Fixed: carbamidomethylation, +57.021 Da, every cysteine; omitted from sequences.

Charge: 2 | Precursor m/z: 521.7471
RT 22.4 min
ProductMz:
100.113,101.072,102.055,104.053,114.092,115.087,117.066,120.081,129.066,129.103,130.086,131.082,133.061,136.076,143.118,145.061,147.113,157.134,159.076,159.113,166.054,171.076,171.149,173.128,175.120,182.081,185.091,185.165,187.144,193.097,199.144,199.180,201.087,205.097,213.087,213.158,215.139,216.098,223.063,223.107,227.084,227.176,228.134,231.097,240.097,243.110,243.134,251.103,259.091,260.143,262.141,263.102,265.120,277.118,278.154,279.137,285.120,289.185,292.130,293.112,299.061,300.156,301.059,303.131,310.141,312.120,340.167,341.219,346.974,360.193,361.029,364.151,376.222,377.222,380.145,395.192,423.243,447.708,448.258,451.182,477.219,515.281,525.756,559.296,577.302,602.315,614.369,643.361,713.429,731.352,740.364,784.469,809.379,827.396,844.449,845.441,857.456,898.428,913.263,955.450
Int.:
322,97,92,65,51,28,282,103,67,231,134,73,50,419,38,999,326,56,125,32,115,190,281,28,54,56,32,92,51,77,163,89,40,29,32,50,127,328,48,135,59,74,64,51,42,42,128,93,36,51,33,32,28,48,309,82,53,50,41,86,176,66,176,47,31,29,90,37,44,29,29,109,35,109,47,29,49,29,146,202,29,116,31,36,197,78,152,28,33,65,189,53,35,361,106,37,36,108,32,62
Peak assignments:
- y1 +K, 147.113
- y2 +M, 278.154
- y3 +V, 377.222
- y4 +A, 448.258
- y5 +E, 577.302
- y6 +Y, 740.364
- y7 +S, 827.396
- y8 +A, 898.428
- y9 +G, 955.450
- b2 +SG, 145.061
- b3 +A, 216.098
- b4 +S, 303.131
- y1-H2O, 129.103
- y1-NH3, 130.086
- y2-H2O, 260.143
- y3-NH3, 360.193
- y5-H2O, 559.296
- y7-H2O, 809.379
- b4-H2O, 285.120
- a2, 117.066
- int GA-CO, 101.072
- int GA, 129.066
- int AS-CO, 131.082
- int AS, 159.076
- int EA, 201.087
- int SY-CO, 223.107
- int SY, 251.103
- int YE-CO, 265.120
- int YE, 293.112
- int EAV, 300.156
- int YEA, 364.151
- int SYE, 380.145
- int ASYE, 451.182
- imm(E), 102.055
- imm(M), 104.053
- imm(Y), 136.076
Potential peptides:
1. SGASYEAVMK (0.99)
Mods: none | Precursor mass error: -0.4 ppm | Share of listed intensity explained: 56% | Bonds covered: 9 of 9 | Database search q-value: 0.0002 | Observed mass: 1041.480 Da | Specificity: one end was not made by the enzyme

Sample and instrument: Protease used: trypsin. The fragmentation method was HCD, and the measurements were made on Q Exactive HF.